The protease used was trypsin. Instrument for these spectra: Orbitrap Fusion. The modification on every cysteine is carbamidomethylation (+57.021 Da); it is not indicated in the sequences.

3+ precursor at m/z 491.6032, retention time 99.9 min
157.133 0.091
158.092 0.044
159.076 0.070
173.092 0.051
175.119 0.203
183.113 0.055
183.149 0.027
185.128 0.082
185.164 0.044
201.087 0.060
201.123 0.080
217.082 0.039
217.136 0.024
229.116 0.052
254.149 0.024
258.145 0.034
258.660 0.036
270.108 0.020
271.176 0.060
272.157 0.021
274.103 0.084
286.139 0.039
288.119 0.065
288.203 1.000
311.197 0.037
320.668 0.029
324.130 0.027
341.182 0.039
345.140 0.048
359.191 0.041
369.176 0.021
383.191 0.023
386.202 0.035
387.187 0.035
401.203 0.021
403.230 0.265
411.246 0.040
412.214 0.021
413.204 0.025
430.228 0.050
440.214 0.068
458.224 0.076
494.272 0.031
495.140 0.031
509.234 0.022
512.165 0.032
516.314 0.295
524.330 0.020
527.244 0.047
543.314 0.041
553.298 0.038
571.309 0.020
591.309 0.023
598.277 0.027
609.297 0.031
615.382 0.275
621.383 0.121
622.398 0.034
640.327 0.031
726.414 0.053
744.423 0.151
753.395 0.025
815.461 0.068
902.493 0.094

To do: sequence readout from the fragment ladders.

Neutral precursor mass: 1471.788 Da, from m/z 491.6032 at charge 3+.

Take water plus a proton (19.018) as the start and read the y series from the C-terminus:
y1 175.119: +156.101 = R
y2 288.203: +113.084 = L/I
y3 403.230: +115.027 = D
y4 516.314: +113.084 = L/I
y5 615.382: +99.068 = V
y6 744.423: +129.041 = E
y7 815.461: +71.038 = A
y8 902.493: +87.032 = S
What is left from the last y ion to MH+: 570.30 = residues not identified by this step

From a start of one proton (1.007), the b ions read from the N-terminal end:
b2 185.128: +184.121 = a gap consistent with A + L/I
b4 401.203: +216.075 = a gap consistent with D + T, or E + S
b5 458.224: +57.021 = G
b6 571.309: +113.085 = L/I

Putting the steps together: <184.121><216.075>GLSAEVLDLR. This is not a full sequence. I and L are not distinguished.

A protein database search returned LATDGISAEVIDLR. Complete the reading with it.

Gap 184.121 -> LA (184.121)
Gap 216.075 -> TD (216.075)
Peptide mass: 1471.788 Da (calculated).

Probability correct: 99%
Peak identities:
175.119,y1+
288.203,y2+
403.230,y3+
516.314,y4+
258.660,y4++
615.382,y5+
744.423,y6+
815.461,y7+
902.493,y8+
185.128,b2+
401.203,b4+
458.224,b5+
571.309,b6+
158.092,y1-NH3+
271.176,y2-NH3+
386.202,y3-NH3+
726.414,y6-H2O+
383.191,b4-H2O+
440.214,b5-H2O+
553.298,b6-H2O+
640.327,b7-H2O+
157.133,a2+
430.228,a5+
543.314,a6+
159.076,internal SA
173.092,internal AT
183.113,internal IS-H2O
201.087,internal AE
201.123,internal IS
217.082,internal TD
229.116,internal EV
258.145,internal GIS
270.108,internal ATD-H2O
274.103,internal TDG
286.139,internal DGI
288.119,internal ATD
345.140,internal ATDG
387.187,internal TDGI